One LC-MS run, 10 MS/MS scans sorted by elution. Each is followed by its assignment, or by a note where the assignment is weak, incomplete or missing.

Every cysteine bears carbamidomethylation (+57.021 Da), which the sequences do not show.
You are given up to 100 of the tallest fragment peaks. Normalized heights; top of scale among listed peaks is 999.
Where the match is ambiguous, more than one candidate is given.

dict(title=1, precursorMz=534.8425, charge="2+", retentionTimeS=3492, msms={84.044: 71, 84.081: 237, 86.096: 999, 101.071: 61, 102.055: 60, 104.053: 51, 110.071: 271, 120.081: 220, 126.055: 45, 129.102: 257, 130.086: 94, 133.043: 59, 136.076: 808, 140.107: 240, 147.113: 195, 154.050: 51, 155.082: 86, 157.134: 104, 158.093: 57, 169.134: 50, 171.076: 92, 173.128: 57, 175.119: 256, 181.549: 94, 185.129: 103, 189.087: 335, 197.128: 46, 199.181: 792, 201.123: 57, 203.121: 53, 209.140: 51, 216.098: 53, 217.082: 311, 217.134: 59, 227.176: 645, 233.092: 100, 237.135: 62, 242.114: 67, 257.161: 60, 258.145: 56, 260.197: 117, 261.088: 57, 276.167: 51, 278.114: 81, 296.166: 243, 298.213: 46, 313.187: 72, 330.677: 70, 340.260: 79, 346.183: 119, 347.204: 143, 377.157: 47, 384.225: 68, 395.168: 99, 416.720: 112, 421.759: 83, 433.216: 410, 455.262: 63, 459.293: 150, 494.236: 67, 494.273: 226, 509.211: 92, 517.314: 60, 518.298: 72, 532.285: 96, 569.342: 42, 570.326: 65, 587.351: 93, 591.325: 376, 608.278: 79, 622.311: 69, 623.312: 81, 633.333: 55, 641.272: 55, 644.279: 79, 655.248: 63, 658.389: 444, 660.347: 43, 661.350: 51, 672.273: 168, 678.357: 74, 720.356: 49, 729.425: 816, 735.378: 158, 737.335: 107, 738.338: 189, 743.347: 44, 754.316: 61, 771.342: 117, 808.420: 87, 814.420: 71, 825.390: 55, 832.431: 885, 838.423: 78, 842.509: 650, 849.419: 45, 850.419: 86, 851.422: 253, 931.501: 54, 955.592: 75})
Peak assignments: 147.113 y1 +K, 459.293 y3 +K(+56.03)Q, 587.351 y4 +Q, 658.389 y5 +A, 729.425 y6 +A, 842.509 y7 +I, 421.759 y7^2+, 955.592 y8 +L, 227.176 b2 +LL, 340.260 b3 +I, 129.102 y1-H2O, 130.086 y1-NH3, 257.161 y2-H2O, 258.145 y2-NH3, 569.342 y4-H2O, 570.326 y4-NH3, 199.181 a2, 298.213 internal-LIA, 384.225 internal-AQK(+56.03), 455.262 internal-AAQK(+56.03), 84.044 immonium Q-NH3, 84.081 immonium K-NH3, 86.096 immonium L/I, 101.071 immonium Q
First choice: LLIAAQK(+56.03)QK
How sure: probable
Could also be: none in contention
Order taken from the database: K7-Q8

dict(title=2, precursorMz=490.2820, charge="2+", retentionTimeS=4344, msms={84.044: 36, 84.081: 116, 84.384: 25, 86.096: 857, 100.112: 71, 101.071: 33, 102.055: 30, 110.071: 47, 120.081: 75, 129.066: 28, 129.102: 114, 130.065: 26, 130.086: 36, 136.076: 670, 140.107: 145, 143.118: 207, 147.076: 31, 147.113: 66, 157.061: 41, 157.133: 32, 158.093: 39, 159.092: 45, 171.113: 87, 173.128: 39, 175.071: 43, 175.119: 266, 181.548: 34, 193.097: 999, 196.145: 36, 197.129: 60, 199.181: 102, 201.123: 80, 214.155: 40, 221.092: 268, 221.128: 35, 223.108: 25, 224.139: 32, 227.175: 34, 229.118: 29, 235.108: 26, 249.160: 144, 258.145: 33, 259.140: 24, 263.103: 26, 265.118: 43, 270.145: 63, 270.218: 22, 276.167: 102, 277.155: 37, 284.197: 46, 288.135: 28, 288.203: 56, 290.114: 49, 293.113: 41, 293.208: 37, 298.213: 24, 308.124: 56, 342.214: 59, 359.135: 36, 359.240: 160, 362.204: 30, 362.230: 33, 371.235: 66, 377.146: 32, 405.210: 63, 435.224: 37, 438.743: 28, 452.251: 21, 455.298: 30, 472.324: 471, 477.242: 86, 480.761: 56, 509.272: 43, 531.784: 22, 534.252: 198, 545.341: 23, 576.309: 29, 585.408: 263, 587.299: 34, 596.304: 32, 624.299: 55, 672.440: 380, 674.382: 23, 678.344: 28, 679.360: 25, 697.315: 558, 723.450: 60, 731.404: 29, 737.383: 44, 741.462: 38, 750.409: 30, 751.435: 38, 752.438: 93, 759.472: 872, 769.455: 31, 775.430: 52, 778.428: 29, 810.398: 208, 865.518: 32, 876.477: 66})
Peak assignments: 175.119 y1 +R, 359.240 y2 +K(+56.03), 472.324 y3 +L, 585.408 y4 +L, 293.208 y4^2+, 672.440 y5 +S, 759.472 y6 +S, 221.092 b2 +GY, 308.124 b3 +S, 158.093 y1-NH3, 342.214 y2-NH3, 455.298 y3-NH3, 741.462 y6-H2O, 371.235 y6-H2O^2+, 290.114 b3-H2O, 377.146 b4-H2O, 193.097 a2, 147.076 internal-SS-CO, 157.061 internal-SS-H2O, 173.128 internal-SL-CO, 175.071 internal-SS, 199.181 internal-LL-CO, 201.123 internal-SL, 227.175 internal-LL, 270.218 internal-LK(+56.03)-CO, 298.213 internal-LK(+56.03), 86.096 immonium L/I, 136.076 immonium Y
First choice: GYSSLLK(+56.03)R
How sure: probable
Could also be: none in contention
Order taken from the database: G1-Y2

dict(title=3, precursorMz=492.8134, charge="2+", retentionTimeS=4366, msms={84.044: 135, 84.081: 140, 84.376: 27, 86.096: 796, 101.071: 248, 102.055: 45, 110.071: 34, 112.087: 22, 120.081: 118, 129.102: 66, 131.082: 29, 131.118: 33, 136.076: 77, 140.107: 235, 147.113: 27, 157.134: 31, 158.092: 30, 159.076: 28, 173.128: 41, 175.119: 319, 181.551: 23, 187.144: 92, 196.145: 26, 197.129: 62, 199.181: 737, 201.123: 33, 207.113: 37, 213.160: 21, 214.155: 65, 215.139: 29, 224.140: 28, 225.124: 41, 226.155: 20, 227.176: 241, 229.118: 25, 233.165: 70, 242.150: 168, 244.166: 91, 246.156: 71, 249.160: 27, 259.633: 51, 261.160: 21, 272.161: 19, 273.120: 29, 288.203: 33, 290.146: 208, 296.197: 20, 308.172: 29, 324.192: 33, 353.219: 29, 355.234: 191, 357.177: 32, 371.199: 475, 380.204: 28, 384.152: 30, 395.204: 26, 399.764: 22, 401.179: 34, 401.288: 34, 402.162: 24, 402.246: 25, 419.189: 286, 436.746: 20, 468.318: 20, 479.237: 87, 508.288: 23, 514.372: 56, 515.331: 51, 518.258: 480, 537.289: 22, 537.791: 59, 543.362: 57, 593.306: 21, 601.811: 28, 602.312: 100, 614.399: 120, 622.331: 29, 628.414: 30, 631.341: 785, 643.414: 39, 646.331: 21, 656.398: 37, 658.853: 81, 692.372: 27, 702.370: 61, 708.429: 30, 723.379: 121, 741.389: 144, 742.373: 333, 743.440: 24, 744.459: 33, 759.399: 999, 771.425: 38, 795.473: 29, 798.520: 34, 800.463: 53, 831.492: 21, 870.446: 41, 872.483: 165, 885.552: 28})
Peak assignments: 175.119 y1 +R, 246.156 y2 +A, 543.362 y5 +AIL, 614.399 y6 +A, 798.520 y7 +K(+56.03), 399.764 y7^2+, 885.552 y8 +S, 158.092 y1-NH3, 353.219 b3-H2O, 86.096 immonium L/I, 112.087 immonium R-NH3
First choice: VSK(+56.03)AAILAR
How sure: unlikely
Could also be: LAGLSAALLR, unlikely
The fragments do not clearly separate these candidates.

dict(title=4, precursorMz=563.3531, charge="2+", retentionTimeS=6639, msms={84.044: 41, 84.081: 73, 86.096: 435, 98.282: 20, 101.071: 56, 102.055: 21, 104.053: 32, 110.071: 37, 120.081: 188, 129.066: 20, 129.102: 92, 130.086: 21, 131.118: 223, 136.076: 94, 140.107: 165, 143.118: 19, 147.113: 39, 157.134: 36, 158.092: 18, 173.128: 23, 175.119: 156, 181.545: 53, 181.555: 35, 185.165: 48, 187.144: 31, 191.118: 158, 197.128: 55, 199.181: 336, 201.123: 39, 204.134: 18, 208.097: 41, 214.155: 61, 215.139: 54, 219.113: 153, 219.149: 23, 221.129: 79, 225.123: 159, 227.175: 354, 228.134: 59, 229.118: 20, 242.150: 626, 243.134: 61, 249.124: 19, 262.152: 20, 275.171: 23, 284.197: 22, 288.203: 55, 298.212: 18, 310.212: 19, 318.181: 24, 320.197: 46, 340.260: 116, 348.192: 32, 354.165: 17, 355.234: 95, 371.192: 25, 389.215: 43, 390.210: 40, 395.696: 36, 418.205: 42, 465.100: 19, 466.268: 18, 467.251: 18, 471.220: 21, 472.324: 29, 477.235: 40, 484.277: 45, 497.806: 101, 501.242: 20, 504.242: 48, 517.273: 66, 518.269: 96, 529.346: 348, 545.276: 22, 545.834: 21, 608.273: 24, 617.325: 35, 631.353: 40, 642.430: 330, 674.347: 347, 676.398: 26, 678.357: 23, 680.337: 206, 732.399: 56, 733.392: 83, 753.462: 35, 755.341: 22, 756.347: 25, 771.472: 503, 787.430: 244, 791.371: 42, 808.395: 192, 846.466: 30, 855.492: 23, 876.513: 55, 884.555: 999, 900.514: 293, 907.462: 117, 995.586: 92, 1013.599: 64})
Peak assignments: 175.119 y1 +R, 288.203 y2 +L, 472.324 y3 +K(+56.03), 529.346 y4 +G, 642.430 y5 +I, 771.472 y6 +E, 884.555 y7 +I, 242.150 b2 +LQ, 355.234 b3 +I, 484.277 b4 +E, 158.092 y1-NH3, 753.462 y6-H2O, 995.586 y8-NH3, 497.806 y8-H2O^2+, 225.123 b2-NH3, 466.268 b4-H2O, 467.251 b4-NH3, 214.155 a2, 215.139 internal-IE-CO, 243.134 internal-IE, 298.212 internal-K(+56.03)L, 371.192 internal-QIE, 84.044 immonium E-H2O, 86.096 immonium L/I, 101.071 immonium Q, 102.055 immonium E
First choice: LQIEIGK(+56.03)LR
How sure: probable
Could also be: none in contention
Order taken from the database: L1-Q2

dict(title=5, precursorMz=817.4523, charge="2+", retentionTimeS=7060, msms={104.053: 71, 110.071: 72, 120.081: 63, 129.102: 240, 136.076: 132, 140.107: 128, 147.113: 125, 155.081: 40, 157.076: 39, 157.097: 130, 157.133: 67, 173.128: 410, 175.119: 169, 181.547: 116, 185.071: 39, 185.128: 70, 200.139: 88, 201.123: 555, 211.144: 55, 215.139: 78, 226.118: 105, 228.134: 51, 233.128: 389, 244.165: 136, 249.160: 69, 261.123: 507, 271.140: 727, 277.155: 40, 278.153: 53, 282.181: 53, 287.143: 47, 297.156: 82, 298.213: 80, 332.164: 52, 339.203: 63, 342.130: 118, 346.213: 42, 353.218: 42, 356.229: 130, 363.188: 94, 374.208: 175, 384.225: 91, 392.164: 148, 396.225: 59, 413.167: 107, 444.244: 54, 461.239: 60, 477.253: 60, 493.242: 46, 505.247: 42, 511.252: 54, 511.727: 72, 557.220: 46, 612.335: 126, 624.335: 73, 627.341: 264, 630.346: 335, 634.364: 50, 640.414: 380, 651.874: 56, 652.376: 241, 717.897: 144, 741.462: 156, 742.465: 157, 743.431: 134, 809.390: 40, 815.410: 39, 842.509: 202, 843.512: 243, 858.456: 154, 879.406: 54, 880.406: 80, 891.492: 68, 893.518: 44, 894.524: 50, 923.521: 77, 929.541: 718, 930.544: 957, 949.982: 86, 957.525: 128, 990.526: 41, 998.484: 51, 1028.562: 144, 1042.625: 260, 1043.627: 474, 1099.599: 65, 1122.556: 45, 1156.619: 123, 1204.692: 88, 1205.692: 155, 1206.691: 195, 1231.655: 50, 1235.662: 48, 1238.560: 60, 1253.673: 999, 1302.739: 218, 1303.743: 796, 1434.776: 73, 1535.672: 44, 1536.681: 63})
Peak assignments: 175.119 y1 +R, 640.414 y5, 741.462 y6 +T, 842.509 y7 +T, 929.541 y8 +S, 1042.625 y9 +I, 1205.692 y10 +Y, 1302.739 y11 +P, 651.874 y11^2+, 201.123 b2 +TV, 332.164 b3 +M, 173.128 a2, 353.218 internal-PAK(+56.03), 374.208 internal-PYI, 392.164 internal-MPY, 461.239 internal-PYIS, 505.247 internal-MPYI, 104.053 immonium M, 136.076 immonium Y, 1206.691 y10 isotope
First choice: TVMPYISTTPAK(+56.03)LR
How sure: probable
Could also be: none in contention
Order taken from the database: T1-V2, P10-L13

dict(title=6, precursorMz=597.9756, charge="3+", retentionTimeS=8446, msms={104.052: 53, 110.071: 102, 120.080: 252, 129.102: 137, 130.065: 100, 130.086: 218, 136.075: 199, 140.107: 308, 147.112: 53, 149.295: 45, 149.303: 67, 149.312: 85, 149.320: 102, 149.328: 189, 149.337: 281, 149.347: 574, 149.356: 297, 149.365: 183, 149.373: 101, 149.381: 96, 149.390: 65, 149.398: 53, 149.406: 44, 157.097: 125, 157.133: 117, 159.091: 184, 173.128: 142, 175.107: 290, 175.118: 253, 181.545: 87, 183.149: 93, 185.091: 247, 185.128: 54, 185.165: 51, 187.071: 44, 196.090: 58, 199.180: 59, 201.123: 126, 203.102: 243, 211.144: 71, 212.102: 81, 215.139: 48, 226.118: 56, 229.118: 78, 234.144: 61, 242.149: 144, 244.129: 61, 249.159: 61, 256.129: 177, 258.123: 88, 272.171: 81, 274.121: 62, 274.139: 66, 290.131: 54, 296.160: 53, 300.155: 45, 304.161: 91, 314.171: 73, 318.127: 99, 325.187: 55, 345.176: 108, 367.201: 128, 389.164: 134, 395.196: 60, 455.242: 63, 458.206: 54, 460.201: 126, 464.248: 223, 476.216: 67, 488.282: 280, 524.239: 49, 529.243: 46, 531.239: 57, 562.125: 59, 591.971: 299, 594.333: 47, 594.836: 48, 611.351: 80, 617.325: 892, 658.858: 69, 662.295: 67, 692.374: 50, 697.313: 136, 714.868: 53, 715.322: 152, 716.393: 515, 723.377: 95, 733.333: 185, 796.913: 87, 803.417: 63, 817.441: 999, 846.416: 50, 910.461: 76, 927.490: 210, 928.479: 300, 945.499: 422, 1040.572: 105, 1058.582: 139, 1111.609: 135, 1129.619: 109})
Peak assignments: 175.118 y1 +R, 304.161 y2 +E, 488.282 y3 +K(+56.03), 617.325 y4 +E, 716.393 y5 +V, 817.441 y6 +T, 945.499 y7 +Q, 1058.582 y8 +L, 1129.619 y9 +A, 203.102 b2 +TT, 274.139 b3 +A, 345.176 b4 +A, 476.216 b5 +M, 662.295 b6 +W, 733.333 b7 +A, 846.416 b8 +L, 927.490 y7-H2O, 928.479 y7-NH3, 464.248 y7-H2O^2+, 1040.572 y8-H2O, 1111.609 y9-H2O, 714.868 y11-H2O^2+, 185.091 b2-H2O, 256.129 b3-H2O, 458.206 b5-H2O, 715.322 b7-H2O, 175.107 a2, 157.133 internal-AL-CO, 173.128 internal-TV-CO, 185.128 internal-AL, 201.123 internal-TV, 226.118 internal-TAA-H2O, 229.118 internal-VE, 242.149 internal-LQ, 244.129 internal-TAA, 258.123 internal-WA, 274.121 internal-AAM, 290.131 internal-MW-CO, 296.160 internal-EK(+56.03)-H2O, 314.171 internal-EK(+56.03), 318.127 internal-MW, 389.164 internal-AMW, 460.201 internal-AAMW, 104.052 immonium M, 159.091 immonium W
First choice: TTAAMWALQTVEK(+56.03)ER selected as M+1
How sure: probable
Could also be: none in contention
Order taken from the database: none

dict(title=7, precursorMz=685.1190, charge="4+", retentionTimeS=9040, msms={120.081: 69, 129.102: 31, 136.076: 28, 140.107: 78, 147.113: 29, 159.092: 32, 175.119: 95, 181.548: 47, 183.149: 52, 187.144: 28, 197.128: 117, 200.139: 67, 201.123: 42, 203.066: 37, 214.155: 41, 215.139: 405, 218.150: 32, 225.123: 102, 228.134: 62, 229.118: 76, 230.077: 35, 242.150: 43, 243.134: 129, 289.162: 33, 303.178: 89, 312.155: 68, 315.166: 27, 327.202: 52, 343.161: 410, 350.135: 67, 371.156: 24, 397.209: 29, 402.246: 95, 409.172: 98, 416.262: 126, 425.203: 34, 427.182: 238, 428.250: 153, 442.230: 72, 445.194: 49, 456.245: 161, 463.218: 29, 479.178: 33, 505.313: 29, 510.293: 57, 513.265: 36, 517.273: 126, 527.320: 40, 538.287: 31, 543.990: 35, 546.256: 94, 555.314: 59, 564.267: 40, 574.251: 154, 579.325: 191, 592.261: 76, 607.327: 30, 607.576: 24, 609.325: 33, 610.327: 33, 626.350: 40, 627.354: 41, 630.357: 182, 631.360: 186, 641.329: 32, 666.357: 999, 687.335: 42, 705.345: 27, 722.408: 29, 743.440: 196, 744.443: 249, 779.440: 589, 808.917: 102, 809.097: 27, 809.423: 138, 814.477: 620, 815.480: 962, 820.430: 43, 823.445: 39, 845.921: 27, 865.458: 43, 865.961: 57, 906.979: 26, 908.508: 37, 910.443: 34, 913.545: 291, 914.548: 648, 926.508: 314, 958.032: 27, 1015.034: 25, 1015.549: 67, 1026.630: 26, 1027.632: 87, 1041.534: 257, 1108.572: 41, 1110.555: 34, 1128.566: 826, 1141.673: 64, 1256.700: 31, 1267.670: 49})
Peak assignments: 147.113 y1 +K, 218.150 y2 +A, 808.917 y14^2+, 865.458 y15^2+ +L, 1015.034 y17^2+ +DK(+56.03), 809.097 y20^3+ +PIW, 242.150 b2 +QL, 129.102 y1-H2O, 200.139 y2-H2O, 201.123 y2-NH3, 225.123 b2-NH3, 505.313 b5-H2O, 214.155 a2, 136.076 immonium Y, 159.092 immonium W, 809.423 y14^2+ isotope, 865.961 y15^2+ isotope
First choice: QLAPIWDK(+56.03)LGETYKDHENIVIAK
How sure: possible
Could also be: none in contention

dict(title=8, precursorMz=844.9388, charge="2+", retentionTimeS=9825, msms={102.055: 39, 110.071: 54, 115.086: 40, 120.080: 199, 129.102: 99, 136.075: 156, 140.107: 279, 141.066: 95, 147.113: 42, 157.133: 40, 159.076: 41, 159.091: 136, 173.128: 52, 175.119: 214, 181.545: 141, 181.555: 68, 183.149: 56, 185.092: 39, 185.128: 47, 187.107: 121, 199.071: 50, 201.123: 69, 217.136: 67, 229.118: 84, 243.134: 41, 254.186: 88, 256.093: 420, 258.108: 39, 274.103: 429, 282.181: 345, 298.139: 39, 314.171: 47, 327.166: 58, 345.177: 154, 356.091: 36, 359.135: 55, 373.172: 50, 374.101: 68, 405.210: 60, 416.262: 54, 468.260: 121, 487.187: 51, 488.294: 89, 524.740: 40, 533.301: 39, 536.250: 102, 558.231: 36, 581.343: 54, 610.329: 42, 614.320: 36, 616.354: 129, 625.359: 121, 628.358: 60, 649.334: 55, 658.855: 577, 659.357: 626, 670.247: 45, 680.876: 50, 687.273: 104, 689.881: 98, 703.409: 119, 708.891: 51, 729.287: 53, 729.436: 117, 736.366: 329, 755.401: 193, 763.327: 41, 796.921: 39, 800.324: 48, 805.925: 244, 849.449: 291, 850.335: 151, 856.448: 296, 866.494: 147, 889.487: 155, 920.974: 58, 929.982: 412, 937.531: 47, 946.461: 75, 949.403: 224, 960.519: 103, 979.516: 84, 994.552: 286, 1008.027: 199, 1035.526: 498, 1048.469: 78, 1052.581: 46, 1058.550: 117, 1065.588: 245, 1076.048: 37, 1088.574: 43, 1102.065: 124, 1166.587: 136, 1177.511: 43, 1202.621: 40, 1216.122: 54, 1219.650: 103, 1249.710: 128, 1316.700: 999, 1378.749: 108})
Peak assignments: 175.119 y1 +R, 405.210 y3 +TE, 536.250 y4 +M, 649.334 y5 +I, 736.366 y6 +S, 849.449 y7 +I, 1035.526 y8 +W, 1219.650 y9 +K(+56.03), 610.329 y9^2+, 1316.700 y10 +P, 658.855 y10^2+, 159.076 b2 +GT, 274.103 b3 +D, 373.172 b4 +V, 1202.621 y9-NH3, 141.066 b2-H2O, 256.093 b3-H2O, 345.177 a4, 468.260 internal-PK(+56.03)W, 581.343 internal-PK(+56.03)WI, 102.055 immonium E, 159.091 immonium W, 659.357 y10^2+ isotope
First choice: GTDVPK(+56.03)WISIMTER
How sure: probable
Could also be: none in contention
Order taken from the database: G1-T2, T12-E13

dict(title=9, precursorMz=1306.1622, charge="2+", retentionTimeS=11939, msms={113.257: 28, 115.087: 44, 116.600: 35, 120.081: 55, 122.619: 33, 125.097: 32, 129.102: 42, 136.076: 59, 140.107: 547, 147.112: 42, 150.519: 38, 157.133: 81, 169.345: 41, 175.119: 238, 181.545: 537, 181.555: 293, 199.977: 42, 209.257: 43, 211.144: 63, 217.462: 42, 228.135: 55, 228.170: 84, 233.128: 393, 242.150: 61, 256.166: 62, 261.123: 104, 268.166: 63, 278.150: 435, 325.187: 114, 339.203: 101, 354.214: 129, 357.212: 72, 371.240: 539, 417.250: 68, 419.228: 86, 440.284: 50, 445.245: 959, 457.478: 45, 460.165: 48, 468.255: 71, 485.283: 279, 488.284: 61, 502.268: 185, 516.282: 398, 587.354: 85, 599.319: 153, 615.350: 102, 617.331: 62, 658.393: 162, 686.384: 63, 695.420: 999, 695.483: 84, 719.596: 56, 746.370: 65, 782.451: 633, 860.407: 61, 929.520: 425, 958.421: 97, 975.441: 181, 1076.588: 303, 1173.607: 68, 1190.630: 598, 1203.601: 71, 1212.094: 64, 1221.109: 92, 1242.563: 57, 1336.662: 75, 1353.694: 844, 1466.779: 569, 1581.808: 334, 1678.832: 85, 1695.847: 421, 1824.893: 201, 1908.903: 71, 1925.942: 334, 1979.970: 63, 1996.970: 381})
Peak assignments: 175.119 y1 +R, 371.240 y3 +PV, 485.283 y4 +N, 695.420 y6 +PL, 782.451 y7 +S, 929.520 y8 +F, 1076.588 y9 +F, 1190.630 y10 +N, 1353.694 y11 +Y, 1466.779 y12 +I, 1581.808 y13 +D, 1695.847 y14 +N, 1824.893 y15 +E, 1925.942 y16 +T, 1996.970 y17 +A, 1221.109 y20^2+ +PYK(+56.03), 268.166 b3 +GLP, 615.350 b5 +YK(+56.03), 686.384 b6 +A, 354.214 y3-NH3, 468.255 y4-NH3, 1173.607 y10-NH3, 1336.662 y11-NH3, 1678.832 y14-NH3, 1908.903 y16-NH3, 1212.094 y20-H2O^2+, 587.354 a5, 658.393 a6, 211.144 internal-LP, 228.135 internal-LN, 228.170 internal-K(+56.03)A-CO, 233.128 internal-PY-CO, 256.166 internal-K(+56.03)A, 261.123 internal-PY, 325.187 internal-PLN, 339.203 internal-K(+56.03)AT-H2O, 357.212 internal-K(+56.03)AT, 419.228 internal-YK(+56.03)A, 445.245 internal-PYK(+56.03), 460.165 internal-TEND, 516.282 internal-PYK(+56.03)A, 617.331 internal-PYK(+56.03)AT, 746.370 internal-PYK(+56.03)ATE, 120.081 immonium F, 136.076 immonium Y
First choice: GLPYK(+56.03)ATENDIYNFFSPLNPVR
How sure: probable
Could also be: none in contention
Order taken from the database: G1-L2, Y4-K5, P17-L18, P20-V21

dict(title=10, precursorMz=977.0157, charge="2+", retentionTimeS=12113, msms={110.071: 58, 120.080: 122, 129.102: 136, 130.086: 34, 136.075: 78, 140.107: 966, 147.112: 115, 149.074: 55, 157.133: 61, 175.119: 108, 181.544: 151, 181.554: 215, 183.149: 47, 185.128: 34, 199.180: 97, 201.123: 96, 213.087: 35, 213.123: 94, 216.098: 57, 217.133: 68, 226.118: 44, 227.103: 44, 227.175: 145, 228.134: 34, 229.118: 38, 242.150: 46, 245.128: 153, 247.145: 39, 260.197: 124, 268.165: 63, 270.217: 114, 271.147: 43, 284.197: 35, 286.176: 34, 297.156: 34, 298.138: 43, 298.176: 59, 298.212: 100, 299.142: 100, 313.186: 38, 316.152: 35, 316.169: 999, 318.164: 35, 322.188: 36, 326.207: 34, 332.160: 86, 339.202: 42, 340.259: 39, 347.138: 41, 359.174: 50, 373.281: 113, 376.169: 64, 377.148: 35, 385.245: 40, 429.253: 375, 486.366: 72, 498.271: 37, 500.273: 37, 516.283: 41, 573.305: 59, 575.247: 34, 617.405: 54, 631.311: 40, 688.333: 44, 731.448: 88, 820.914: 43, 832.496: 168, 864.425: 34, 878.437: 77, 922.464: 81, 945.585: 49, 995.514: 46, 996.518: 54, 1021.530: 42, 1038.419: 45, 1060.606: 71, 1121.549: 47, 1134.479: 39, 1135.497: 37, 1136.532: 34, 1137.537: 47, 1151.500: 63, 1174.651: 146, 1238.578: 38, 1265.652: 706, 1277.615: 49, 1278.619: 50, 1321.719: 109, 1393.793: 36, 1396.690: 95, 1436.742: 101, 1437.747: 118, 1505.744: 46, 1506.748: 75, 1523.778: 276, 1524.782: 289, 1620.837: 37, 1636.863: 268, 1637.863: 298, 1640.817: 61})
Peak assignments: 147.112 y1 +K, 260.197 y2 +L, 373.281 y3 +L, 486.366 y4 +L, 617.405 y5 +M, 731.448 y6 +N, 832.496 y7 +T, 945.585 y8 +I, 1060.606 y9 +D, 1174.651 y10 +N, 1321.719 y11 +F, 1436.742 y12 +D, 1523.778 y13 +S, 1636.863 y14 +L, 316.169 b2 +MK(+56.03), 429.253 b3 +L, 516.283 b4 +S, 631.311 b5 +D, 129.102 y1-H2O, 130.086 y1-NH3, 1506.748 y13-NH3, 299.142 b2-NH3, 498.271 b4-H2O, 298.138 internal-LSD-H2O, 316.152 internal-LSD, 340.259 internal-LLL, 347.138 internal-TNM, 359.174 internal-NML, 377.148 internal-DFN, 385.245 internal-K(+56.03)LS, 500.273 internal-K(+56.03)LSD, 120.080 immonium F, 1437.747 y12 isotope, 1524.782 y13 isotope, 1637.863 y14 isotope
First choice: MK(+56.03)LSDFNDITNMLLLK selected as M+1
How sure: probable
Could also be: none in contention
Order taken from the database: M1-K2

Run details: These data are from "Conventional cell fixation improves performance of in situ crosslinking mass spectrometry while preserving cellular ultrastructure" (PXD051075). Organisms in this study: Escherichia coli and Homo sapiens. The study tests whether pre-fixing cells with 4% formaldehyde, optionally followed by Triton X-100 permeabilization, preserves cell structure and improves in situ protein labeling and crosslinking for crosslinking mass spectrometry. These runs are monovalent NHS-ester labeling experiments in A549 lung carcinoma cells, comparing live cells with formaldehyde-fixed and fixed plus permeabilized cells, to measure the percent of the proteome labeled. Sample conditions: strain: A549; material: cells; treatment: 4% formaldehyde fixation; dose: 1 mM labeling reagent; time: 30 min labeling; medium: Ham's F-12K with 10% FBS. Proteins were subjected to digestion with trypsin. Data were collected with HCD fragmentation on Orbitrap Eclipse.